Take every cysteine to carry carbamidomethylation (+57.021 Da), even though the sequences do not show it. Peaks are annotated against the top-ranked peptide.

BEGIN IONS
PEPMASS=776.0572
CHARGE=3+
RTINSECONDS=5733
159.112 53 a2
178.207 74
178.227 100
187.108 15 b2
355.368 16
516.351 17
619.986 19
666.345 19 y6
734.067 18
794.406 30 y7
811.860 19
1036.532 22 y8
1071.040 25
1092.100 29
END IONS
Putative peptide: SVYENDVLEQLK[GG]QALYGDK
Confidence: tentative, 60%
Lower-ranked matches: other [tentative, 40%]
Measured neutral mass: 2325.150 Da

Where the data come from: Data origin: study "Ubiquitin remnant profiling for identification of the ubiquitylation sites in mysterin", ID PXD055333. This one is from Homo sapiens. Proteolysis was carried out with trypsin. The instrument in this experiment was Orbitrap Fusion Lumos; ions were fragmented by HCD.